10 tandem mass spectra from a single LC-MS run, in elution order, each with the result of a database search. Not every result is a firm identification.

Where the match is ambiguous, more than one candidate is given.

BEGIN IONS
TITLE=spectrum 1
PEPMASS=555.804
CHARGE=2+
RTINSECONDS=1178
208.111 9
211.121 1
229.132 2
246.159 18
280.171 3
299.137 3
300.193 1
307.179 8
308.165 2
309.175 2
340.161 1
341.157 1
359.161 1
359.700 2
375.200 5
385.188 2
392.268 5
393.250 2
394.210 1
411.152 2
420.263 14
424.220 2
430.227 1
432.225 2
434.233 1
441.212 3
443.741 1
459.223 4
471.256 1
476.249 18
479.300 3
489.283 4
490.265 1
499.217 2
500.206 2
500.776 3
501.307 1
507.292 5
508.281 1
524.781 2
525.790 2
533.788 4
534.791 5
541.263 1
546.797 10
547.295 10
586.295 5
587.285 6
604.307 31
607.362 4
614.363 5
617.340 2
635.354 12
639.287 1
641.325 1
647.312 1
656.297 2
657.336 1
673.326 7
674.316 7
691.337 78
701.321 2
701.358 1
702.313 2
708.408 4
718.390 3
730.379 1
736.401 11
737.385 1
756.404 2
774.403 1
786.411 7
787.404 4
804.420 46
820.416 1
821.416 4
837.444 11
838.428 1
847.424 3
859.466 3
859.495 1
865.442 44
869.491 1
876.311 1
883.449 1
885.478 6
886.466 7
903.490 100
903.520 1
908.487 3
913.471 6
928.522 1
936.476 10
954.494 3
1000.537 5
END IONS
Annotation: no ion series assigned
Possible sequences: unassigned

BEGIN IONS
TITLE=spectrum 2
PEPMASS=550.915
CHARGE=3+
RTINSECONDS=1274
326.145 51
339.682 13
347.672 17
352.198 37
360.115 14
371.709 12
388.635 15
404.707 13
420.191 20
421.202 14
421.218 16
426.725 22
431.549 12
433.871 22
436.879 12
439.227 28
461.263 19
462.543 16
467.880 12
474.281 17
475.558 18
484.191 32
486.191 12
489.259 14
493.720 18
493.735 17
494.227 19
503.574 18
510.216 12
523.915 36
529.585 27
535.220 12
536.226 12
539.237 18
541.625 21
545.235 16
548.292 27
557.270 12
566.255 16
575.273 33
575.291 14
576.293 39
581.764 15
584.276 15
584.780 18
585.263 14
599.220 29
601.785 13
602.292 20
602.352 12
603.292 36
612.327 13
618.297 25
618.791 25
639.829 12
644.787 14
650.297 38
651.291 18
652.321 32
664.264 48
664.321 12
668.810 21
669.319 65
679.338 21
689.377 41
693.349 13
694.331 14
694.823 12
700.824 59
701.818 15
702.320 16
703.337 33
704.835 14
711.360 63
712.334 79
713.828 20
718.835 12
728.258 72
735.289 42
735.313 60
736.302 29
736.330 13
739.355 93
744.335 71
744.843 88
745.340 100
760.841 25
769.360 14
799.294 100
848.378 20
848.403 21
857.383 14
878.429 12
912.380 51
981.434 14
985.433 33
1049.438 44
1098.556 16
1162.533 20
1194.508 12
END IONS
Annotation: 484.19 [y3 +C[Propionamide]M[Dioxidation]K], 599.22 [y4 +D], 728.26 [y5 +E], 799.29 [y6 +A], 912.38 [y7 +L], 1049.44 [y8 +H], 1162.53 [y9 +L], 581.76 [y9 2+], 650.30 [y10 2+ +H], 700.82 [y11 2+ +T], 744.34 [y12 2+ +S], 602.29 [b5], 739.36 [b6 +H], 426.73 [b7 2+ +L], 584.28 [b10 2+ +AED], 575.27 [b10-H2O 2+], 711.36 [a6], 545.24 [p-NH3 3+], 326.15 [internal STH], 352.20 [internal THL], 489.26 [internal THLH], 584.78 [b10 2+ isotope], 744.84 [y12 2+ isotope], 745.34 [y12 2+ 2nd isotope]
Possible sequences:
* YSTHLHLAEDC[Propionamide]M[Dioxidation]K [90%]
Matched intensity: 41% | Taxon: Homo sapiens

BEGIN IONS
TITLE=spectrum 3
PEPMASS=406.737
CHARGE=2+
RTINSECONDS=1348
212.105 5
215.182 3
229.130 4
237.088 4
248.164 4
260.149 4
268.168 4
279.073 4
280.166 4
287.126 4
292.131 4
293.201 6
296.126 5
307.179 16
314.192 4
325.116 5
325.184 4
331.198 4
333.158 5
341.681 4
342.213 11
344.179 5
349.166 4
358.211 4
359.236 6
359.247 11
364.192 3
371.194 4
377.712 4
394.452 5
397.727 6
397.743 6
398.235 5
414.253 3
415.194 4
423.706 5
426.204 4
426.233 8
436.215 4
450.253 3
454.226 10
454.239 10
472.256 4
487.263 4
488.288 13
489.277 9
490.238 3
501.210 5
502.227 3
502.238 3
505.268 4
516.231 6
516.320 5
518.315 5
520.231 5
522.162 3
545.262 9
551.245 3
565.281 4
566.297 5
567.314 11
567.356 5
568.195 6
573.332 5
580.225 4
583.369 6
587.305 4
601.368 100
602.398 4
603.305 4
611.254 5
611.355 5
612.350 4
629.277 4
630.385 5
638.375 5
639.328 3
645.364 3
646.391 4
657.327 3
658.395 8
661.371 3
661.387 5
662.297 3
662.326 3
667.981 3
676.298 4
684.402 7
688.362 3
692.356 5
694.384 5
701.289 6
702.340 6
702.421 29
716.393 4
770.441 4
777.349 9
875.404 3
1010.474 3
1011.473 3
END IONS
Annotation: 359.24 [y3 +LAR], 488.29 [y4 +E], 601.37 [y5 +L], 684.40 [y6 +T[Dehydrated]], 212.11 [b2 +QT[Dehydrated]], 325.18 [b3 +L], 454.23 [b4 +E], 567.31 [b5 +L], 229.13 [y2-NH3], 342.21 [y3-NH3], 307.18 [b3-H2O], 436.22 [b4-H2O], 426.23 [a4], 397.73 [p-H2O 2+]
Possible sequences:
* QT[Dehydrated]LELAR [40%]
* QT[Dehydrated]LEIAR [40%]
These differ only by I and L, which have the same mass.

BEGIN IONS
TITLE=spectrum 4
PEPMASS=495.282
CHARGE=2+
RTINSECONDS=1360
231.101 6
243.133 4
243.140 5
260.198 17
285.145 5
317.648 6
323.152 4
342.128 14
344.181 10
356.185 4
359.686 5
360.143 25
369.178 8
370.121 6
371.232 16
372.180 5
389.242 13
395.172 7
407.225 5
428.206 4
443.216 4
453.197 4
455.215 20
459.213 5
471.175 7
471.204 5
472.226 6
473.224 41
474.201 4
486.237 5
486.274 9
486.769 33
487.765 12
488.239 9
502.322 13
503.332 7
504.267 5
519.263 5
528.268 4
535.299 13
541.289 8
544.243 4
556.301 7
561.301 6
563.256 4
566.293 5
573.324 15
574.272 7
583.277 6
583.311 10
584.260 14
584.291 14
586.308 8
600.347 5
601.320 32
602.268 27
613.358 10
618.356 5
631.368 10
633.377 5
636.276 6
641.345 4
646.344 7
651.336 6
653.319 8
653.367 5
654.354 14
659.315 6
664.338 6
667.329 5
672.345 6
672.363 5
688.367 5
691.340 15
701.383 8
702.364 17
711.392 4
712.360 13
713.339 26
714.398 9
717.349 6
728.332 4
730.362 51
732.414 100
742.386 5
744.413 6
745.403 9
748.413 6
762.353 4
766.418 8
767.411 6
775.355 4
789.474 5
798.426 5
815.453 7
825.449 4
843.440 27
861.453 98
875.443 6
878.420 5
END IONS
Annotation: 260.20 [y2 +LK], 389.24 [y3 +E], 502.32 [y4 +L], 631.37 [y5 +E], 732.41 [y6 +T], 861.45 [y7 +E], 488.24 [b4], 601.32 [b5 +L], 730.36 [b6 +E], 843.44 [b7 +L], 371.23 [y3-H2O], 613.36 [y5-H2O], 714.40 [y6-H2O], 471.20 [b4-NH3], 583.31 [b5-H2O], 584.29 [b5-NH3], 712.36 [b6-H2O], 713.34 [b6-NH3], 825.45 [b7-H2O], 573.32 [a5], 702.36 [a6], 815.45 [a7], 486.27 [p-H2O 2+], 486.77 [p-NH3 2+], 243.13 [internal EL], 342.13 [internal ETE-H2O], 344.18 [internal TEL], 360.14 [internal ETE], 473.22 [internal ETEL]
Possible sequences:
* KETELELK [99%]
Matched intensity: 58% | Taxon: Homo sapiens

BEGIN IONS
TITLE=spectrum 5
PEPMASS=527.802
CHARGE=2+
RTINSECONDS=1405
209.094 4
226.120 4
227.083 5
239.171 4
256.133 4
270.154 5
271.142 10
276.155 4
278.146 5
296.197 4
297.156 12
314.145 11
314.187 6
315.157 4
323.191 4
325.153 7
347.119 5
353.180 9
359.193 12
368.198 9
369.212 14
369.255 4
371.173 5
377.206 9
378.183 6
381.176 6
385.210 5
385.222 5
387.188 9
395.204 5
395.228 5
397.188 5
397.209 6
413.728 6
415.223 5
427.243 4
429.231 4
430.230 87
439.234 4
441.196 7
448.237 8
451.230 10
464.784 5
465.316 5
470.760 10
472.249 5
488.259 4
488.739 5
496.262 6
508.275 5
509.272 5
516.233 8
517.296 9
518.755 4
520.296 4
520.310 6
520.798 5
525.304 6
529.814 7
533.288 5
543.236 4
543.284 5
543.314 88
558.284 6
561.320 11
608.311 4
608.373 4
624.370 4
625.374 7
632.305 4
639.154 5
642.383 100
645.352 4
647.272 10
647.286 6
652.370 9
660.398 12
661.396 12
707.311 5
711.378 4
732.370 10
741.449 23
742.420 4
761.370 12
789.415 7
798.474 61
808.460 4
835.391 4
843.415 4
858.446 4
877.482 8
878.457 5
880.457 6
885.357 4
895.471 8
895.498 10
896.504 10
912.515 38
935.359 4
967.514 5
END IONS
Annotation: no ion series assigned
Possible sequences: not identified

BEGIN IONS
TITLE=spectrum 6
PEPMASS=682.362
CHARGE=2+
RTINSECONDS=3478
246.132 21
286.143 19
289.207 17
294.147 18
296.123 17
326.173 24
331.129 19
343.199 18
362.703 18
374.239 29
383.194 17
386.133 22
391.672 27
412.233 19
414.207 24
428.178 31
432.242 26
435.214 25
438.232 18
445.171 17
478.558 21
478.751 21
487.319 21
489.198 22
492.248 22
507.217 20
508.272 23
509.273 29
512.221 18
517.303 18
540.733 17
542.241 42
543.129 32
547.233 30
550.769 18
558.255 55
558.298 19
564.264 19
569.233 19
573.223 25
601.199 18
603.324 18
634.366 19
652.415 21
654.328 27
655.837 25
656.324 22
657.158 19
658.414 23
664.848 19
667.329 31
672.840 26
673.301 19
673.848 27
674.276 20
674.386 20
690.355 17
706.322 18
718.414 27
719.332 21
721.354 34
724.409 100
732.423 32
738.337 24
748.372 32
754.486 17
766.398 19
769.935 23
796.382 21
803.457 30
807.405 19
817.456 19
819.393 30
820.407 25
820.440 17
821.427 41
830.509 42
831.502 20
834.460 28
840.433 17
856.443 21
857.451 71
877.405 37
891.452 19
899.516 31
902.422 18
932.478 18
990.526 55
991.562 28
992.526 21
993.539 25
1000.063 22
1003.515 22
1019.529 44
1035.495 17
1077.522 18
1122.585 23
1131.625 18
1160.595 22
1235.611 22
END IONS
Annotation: 432.24 [y4], 658.41 [y6 +LI], 991.56 [y9 +DFA], 1235.61 [y11 +EN[Deamidated]], 706.32 [b6], 819.39 [b7 +L], 932.48 [b8 +I], 1160.60 [b10 +ID], 673.85 [p-NH3 2+]
Possible sequences:
* KEN[Deamidated]DFALIIDGK [30%]

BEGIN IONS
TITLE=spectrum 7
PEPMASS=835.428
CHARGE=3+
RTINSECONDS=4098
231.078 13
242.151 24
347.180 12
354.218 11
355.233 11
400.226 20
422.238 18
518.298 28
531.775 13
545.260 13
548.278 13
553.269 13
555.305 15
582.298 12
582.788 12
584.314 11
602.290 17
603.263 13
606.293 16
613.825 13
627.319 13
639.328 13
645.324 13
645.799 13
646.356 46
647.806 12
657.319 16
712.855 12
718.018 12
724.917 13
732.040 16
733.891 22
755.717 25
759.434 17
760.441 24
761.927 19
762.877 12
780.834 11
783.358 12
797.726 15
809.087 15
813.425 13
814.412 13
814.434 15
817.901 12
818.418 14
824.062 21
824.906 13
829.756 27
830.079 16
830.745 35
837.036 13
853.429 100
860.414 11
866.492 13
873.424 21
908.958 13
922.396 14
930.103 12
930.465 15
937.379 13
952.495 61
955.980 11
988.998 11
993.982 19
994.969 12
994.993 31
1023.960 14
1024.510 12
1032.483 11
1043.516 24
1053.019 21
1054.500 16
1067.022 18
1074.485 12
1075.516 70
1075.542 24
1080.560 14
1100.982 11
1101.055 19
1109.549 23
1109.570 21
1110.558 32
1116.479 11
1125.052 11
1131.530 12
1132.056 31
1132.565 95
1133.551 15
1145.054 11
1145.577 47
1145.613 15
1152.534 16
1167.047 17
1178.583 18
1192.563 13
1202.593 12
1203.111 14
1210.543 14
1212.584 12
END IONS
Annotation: 853.43 [y7], 952.50 [y8 +V], 1080.56 [y9 +Q], 1053.02 [y18 2+], 1109.57 [y19 2+ +L], 400.23 [b4], 712.86 [b13 2+], 531.78 [y9-H2O 2+], 582.30 [y10-H2O 2+], 582.79 [y10-NH3 2+], 639.33 [y11-NH3 2+], 1101.06 [y19-NH3 2+], 553.27 [b10-H2O 2+], 1192.56 [b11-H2O], 817.90 [b15-NH3 2+], 829.76 [p-NH3 3+]
Possible sequences:
* NTALETLHQN[Deamidated]SITQVSIYEVDK [30%]
* NTALETLHQ[Deamidated]NSITQVSIYEVDK [5%]
Localization is not certain.

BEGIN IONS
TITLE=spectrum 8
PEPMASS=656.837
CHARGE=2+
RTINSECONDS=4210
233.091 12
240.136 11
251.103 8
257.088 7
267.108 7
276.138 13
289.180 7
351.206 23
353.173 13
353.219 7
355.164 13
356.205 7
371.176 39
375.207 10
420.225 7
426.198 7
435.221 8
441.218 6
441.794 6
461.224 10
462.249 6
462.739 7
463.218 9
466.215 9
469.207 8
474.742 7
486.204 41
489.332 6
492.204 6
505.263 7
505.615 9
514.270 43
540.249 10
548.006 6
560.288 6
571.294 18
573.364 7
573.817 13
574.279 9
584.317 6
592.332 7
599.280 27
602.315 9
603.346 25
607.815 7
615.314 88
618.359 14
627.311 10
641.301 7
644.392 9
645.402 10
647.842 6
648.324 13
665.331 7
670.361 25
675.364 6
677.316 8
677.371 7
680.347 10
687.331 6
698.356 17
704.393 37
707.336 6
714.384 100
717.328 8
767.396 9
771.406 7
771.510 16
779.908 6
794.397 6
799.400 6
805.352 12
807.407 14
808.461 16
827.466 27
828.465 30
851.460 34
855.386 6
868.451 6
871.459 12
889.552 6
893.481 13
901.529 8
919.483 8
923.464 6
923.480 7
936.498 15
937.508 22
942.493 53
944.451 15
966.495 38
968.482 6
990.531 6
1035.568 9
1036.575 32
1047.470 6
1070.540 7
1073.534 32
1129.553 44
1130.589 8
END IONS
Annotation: 351.21 [y3 +FGK], 514.27 [y4 +Y], 615.31 [y5 +T], 714.38 [y6 +V], 827.47 [y7 +L], 942.49 [y8 +D], 1073.53 [y9 +M], 240.14 [b2 +[Glu->pyro-Glu]-EK], 371.18 [b3 +M], 486.20 [b4 +D], 599.28 [b5 +L], 698.36 [b6 +V], 799.40 [b7 +T], 462.74 [y8-H2O 2+], 680.35 [b6-H2O], 944.45 [b8-H2O], 571.29 [a5], 670.36 [a6], 771.41 [a7], 648.32 [p-NH3 2+], 469.21 [internal TYFG]
Possible sequences:
* [Glu->pyro-Glu]-EKMDLVTYFGK [70%]

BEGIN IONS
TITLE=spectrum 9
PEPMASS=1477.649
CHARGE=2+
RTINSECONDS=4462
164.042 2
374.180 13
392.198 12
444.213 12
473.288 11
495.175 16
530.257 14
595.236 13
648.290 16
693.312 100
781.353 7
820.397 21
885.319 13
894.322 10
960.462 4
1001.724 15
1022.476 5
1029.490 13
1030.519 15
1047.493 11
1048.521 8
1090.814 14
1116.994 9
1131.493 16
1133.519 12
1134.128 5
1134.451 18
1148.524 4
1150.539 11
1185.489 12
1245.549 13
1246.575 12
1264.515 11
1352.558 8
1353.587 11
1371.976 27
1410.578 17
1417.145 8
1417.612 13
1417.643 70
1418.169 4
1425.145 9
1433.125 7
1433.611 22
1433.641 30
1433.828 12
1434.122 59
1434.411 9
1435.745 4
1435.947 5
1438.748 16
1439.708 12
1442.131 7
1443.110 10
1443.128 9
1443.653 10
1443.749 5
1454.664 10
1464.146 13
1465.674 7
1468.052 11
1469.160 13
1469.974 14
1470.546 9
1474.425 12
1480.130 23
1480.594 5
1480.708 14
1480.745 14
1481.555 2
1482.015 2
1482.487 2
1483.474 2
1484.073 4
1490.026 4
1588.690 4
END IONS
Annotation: no ion series assigned
Possible sequences: not identified

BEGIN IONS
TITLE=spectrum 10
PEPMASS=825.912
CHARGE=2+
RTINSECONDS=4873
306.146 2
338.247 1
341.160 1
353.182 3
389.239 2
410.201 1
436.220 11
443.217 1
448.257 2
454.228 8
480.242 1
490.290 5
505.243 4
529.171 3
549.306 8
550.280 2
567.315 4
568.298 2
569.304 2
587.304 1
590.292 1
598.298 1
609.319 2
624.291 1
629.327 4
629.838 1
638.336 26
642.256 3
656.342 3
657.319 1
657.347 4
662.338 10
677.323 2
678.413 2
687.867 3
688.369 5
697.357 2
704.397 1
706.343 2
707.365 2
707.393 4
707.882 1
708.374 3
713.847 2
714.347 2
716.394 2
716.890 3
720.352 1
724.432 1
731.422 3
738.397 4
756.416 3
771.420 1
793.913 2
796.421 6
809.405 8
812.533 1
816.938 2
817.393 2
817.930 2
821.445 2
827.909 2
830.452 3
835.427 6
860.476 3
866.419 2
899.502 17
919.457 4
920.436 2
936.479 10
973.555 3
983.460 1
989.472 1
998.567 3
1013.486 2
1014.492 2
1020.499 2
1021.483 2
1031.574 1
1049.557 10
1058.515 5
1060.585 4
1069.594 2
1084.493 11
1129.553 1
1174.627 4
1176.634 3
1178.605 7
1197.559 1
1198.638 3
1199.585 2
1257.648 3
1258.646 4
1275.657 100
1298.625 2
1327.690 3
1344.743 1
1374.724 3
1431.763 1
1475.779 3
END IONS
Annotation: 389.24 [y3 +EIK], 490.29 [y4 +T], 662.34 [y6 +GD], 809.41 [y7 +F], 1084.49 [y9 +M[Oxidation]Q], 1197.56 [y10 +L], 1298.63 [y11 +T], 713.85 [y12 2+ +Q], 353.18 [b3 +[Glu->pyro-Glu]-EIQ], 454.23 [b4 +T], 567.32 [b5 +L], 714.35 [b6 +M[Oxidation]], 989.47 [b8 +QF], 587.30 [y5-H2O], 919.46 [y8-H2O], 920.44 [y8-NH3], 1020.50 [y9-CH4SO], 590.29 [y10-H2O 2+], 1475.78 [y13-CH4SO], 436.22 [b4-H2O], 549.31 [b5-H2O], 550.28 [b5-NH3], 817.39 [p-NH3 2+]
Possible sequences:
* [Glu->pyro-Glu]-EIQTLM[Oxidation]QFGDTEIK [75%]

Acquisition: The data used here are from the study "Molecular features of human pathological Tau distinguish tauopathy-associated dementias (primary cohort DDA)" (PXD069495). Sample source (organism): Homo sapiens. The sample: material: cerebral cortex; clinical group: chronic traumatic encephalopathy; extract: sarkosyl-insoluble fraction. The enzyme used for digestion was trypsin. Mass spectrometer: timsTOF Pro.